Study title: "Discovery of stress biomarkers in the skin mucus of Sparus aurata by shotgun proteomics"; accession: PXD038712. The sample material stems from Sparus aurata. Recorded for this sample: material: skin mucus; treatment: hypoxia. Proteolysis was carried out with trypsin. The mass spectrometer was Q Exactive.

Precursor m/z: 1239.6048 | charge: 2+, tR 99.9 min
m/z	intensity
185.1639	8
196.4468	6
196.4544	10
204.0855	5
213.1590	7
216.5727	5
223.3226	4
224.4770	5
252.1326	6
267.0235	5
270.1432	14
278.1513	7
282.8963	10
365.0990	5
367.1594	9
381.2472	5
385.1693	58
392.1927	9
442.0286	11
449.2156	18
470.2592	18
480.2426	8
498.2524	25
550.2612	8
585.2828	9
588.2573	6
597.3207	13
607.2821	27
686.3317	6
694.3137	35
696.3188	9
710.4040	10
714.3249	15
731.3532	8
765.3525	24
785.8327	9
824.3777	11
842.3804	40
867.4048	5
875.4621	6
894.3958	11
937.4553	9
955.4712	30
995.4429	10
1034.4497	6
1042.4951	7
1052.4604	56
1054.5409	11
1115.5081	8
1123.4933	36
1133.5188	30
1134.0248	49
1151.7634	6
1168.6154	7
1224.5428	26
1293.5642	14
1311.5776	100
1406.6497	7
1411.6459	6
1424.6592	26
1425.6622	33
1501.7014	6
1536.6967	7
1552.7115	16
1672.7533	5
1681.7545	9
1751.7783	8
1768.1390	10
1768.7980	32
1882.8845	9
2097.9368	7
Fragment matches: 278.1513 is y(2) +MK | 392.1927 is y(3) +N | 449.2156 is y(4) +G | 550.2612 is y(5) +T | 607.2821 is y(6) +G | 694.3137 is y(7) +S | 765.3525 is y(8) +A | 894.3958 is y(9) +E | 995.4429 is y(10) +T | 1052.4604 is y(11) +G | 1123.4933 is y(12) +A | 1224.5428 is y(13) +T | 1311.5776 is y(14) +S | 1424.6592 is y(15) +I | 1552.7115 is y(16) +Q | 1681.7545 is y(17) +E | 1768.7980 is y(18) +S | 2097.9368 is y(21) +TDL | 1133.5188 is y(23)++ +PA | 213.1590 is b(2) +VI | 381.2472 is b(4) +PA | 597.3207 is b(6) +TD | 710.4040 is b(7) +L | 1054.5409 is b(10) +SEQ | 1034.4497 is y(11)-H2O | 1293.5642 is y(14)-H2O | 1406.6497 is y(15)-H2O | 1751.7783 is y(18)-NH3 | 185.1639 is a(2) | 252.1326 is int(PAT-H2O) | 270.1432 is int(PAT) | 385.1693 is int(PATD) | 498.2524 is int(PATDL) | 585.2828 is int(PATDLS) | 1134.0248 is y(23)++ isotope | 1425.6622 is y(15) isotope
Proposed peptide: VIPATDLSEQISTAGTEASGTGNMK 99%
Elemental formula: C102H172N28O41S | Calculated monoisotopic mass: 2477.1955 Da | Error: -0.2 ppm | Share of listed intensity explained: 70% | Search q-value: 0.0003 | Taxon: Sparus aurata | Observed mass: 2477.195 Da